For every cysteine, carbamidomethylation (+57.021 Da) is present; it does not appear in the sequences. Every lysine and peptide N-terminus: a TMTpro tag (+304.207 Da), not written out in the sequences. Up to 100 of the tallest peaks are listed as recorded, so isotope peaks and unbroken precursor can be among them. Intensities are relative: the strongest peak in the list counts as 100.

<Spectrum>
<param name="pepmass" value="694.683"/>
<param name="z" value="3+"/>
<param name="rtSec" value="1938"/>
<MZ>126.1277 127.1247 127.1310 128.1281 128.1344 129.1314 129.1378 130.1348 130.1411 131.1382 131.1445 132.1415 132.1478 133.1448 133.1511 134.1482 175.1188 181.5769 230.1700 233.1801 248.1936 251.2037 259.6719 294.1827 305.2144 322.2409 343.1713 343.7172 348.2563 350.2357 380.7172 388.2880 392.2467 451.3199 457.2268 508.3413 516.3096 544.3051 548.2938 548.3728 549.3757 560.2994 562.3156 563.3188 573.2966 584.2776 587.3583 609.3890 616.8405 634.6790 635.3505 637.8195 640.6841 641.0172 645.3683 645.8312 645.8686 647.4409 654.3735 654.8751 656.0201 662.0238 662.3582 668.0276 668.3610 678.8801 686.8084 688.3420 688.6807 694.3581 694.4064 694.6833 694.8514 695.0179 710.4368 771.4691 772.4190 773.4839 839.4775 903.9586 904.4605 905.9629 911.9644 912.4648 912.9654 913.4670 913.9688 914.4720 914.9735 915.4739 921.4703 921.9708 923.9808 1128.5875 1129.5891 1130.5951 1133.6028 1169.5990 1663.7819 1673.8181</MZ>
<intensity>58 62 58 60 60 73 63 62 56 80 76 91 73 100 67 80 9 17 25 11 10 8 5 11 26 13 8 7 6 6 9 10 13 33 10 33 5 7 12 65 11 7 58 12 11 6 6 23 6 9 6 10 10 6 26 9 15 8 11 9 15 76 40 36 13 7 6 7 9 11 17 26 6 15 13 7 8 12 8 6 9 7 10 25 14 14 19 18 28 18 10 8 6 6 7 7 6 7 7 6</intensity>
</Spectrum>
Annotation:
mz,ion
133.1448,tag reporter
132.1415,tag reporter
134.1482,tag reporter
131.1382,tag reporter
662.0238,p-98^3+
131.1445,tag reporter
129.1314,tag reporter
132.1478,tag reporter
133.1511,tag reporter
129.1378,tag reporter
130.1348,tag reporter
127.1247,tag reporter
128.1344,tag reporter
128.1281,tag reporter
126.1277,tag reporter
127.1310,tag reporter
130.1411,tag reporter
662.3582,p-98^3+ isotope
508.3413,y(2)
451.3199,y(1)
694.6833,p^3+
305.2144,cleaved tag
609.3890,y(3)
695.0179,p^3+ isotope
710.4368,y(4)
294.1827,b(3)-98^2+
573.2966,b(9)-98^2+
457.2268,b(5)^2+
637.8195,b(10)-98^2+
343.1713,b(3)^2+
839.4775,y(5)
688.3420,b(11)-98^2+
1169.5990,y(9)
343.7172,b(4)-98^2+
587.3583,b(3)-98
686.8084,b(10)^2+
259.6719,b(2)^2+
Peptide matches:
- GRS(ph)VEGSGEETTGK, probability 99%
Molecular formula: C70[13C]14H143N20[15N]4O34P; Calculated mass: 2081.0287 Da; Matched intensity: 65%; Cleavages seen: 8 of 13; Protein's organism: Mus musculus; Measured neutral mass: 2081.027 Da; Stretches of unproven order: G1-R2, V4-E5, G6-E9

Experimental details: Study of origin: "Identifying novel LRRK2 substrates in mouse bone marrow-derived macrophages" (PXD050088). The sample was sourced from Mus musculus. Conditions of this sample: material: bone marrow-derived macrophages. The peptides come from proteins digested with trypsin. Fragment spectra were generated by HCD and measured on Orbitrap Eclipse.